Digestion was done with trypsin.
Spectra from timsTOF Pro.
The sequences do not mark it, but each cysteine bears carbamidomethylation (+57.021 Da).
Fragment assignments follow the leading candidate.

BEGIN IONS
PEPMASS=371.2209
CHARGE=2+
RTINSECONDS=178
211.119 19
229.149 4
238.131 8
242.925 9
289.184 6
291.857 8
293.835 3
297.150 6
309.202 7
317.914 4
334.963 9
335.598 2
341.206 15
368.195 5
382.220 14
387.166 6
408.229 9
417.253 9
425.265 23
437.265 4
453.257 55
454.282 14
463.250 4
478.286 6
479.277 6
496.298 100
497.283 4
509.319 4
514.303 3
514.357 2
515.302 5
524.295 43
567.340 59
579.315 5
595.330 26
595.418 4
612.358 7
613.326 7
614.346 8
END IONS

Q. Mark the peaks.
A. y(3) +AAK = 289.184, y(5) +GA = 417.253, y(6) +P = 514.303, b(4) = 382.220, b(5) +A = 453.257, b(6) +A = 524.295, b(7) +A = 595.330, b(2)-NH3 = 211.119, a(5) = 425.265, a(6) = 496.298, a(7) = 567.340, internal PGAAA = 368.195

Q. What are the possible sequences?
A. ARPGAAAK (confidence 99%)

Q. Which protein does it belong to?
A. Nucleoside-diphosphate-sugar epimerase (CCNA_02942, A0A0H3CAD1), residues 362 to 369.